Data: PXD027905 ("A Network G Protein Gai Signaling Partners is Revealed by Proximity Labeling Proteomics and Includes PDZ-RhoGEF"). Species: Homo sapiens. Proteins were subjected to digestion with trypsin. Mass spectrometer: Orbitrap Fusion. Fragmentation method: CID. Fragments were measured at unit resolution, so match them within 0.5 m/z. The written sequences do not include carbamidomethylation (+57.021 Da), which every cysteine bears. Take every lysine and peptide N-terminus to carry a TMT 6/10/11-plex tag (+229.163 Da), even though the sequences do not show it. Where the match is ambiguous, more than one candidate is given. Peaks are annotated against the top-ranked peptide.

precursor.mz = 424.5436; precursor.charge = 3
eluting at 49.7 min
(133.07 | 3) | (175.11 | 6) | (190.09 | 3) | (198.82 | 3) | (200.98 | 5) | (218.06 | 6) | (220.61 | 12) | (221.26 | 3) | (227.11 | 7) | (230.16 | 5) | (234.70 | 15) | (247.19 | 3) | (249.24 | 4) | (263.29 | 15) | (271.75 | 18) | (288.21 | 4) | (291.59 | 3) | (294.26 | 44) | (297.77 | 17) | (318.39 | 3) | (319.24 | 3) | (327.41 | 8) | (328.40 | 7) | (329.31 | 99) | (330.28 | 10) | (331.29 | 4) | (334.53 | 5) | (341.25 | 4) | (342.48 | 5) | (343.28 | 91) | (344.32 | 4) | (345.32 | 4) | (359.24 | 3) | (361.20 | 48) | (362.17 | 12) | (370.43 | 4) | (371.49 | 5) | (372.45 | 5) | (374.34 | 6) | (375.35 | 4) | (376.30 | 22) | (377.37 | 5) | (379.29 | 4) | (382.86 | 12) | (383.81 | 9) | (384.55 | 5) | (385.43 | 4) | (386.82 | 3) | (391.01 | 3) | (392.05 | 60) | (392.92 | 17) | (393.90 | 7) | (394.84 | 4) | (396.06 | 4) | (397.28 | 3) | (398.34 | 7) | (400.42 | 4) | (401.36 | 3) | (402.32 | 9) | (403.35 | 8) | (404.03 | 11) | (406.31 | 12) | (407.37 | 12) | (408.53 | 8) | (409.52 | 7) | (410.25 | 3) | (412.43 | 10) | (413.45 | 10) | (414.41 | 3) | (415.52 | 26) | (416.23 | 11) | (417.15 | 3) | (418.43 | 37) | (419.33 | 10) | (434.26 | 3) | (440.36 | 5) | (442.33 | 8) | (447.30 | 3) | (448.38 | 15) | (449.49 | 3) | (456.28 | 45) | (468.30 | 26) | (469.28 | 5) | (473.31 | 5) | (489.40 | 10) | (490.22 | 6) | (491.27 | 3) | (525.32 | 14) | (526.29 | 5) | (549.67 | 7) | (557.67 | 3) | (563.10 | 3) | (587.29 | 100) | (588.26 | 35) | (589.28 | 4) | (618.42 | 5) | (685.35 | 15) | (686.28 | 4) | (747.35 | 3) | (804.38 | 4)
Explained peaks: 587.29 y4, 343.28 b4++, 392.05 b5++, 361.20 y2, 456.28 b6++, 294.26 y4++, 418.43 precursor-H2O+++, 588.26 y4 13C, 468.30 b2, 685.35 b4, 234.70 b2++, 263.29 b3++, 525.32 b3, 362.17 y2 13C, 382.86 b5-H2O++, 175.11 y1, 469.28 b2 13C, 526.29 b3 13C, 686.28 b4 13C, 804.38 y6, 747.35 y5
Match: THGCPEWR, probability 99%
Mods: only the fixed ones; Precursor mass error: +0.8 ppm; Backbone bonds with an ion: 6 of 7; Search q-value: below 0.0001; Protein match: Rab11 family-interacting protein 5 (RAB11FIP5, Q9BXF6); Protein positions: 63-70; Organism: Homo sapiens; Residues whose order the peaks leave open: T1-H2